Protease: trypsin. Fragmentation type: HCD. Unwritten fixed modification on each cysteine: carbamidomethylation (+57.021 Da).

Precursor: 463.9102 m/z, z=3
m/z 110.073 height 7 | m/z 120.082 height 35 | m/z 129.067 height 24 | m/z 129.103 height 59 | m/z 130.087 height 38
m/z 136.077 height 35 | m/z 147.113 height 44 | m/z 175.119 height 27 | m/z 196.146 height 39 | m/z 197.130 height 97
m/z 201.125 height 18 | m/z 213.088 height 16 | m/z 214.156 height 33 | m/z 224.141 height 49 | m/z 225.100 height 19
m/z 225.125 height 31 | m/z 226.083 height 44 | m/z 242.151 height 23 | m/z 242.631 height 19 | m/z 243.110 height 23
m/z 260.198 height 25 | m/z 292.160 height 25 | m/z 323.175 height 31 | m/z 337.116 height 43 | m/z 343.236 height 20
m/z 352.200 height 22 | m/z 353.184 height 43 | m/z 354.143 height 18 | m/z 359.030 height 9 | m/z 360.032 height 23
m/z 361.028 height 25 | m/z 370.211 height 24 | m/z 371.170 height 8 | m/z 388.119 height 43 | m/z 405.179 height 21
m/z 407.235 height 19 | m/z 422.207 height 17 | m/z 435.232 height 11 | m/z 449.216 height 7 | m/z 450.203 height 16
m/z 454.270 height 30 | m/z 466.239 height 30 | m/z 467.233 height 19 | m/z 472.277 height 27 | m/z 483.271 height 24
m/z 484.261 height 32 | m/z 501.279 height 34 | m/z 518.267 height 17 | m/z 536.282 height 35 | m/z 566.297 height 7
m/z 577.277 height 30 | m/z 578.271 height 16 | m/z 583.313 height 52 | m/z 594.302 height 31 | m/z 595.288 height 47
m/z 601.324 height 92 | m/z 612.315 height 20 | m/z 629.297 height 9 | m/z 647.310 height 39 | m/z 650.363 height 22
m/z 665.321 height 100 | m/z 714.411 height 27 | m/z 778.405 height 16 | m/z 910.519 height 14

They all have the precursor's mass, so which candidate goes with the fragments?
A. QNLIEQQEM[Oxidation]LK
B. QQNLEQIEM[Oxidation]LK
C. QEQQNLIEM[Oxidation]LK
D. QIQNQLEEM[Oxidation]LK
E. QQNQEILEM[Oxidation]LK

D, which is QIQNQLEEM[Oxidation]LK. The number of matched b and y ions is 5 for A, 5 for B, 4 for C, 9 for D and 5 for E.

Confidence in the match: 99%
Peak labels: 129.103 is y1-H2O; 130.087 is y1-NH3; 147.113 is y1; 214.156 is a2; 224.141 is b2-H2O; 225.125 is b2-NH3; 242.151 is b2; 260.198 is y2; 343.236 is y3-CH4SO; 352.200 is b3-H2O; 353.184 is b3-NH3; 370.211 is b3; 371.170 is int QNQ; 407.235 is y3; 466.239 is b4-H2O; 467.233 is b4-NH3; 472.277 is y4-CH4SO; 518.267 is y4-H2O; 536.282 is y4; 594.302 is b5-H2O; 595.288 is b5-NH3; 601.324 is y5-CH4SO; 612.315 is b5; 647.310 is y5-H2O; 665.321 is y5; 714.411 is y6-CH4SO; 778.405 is y6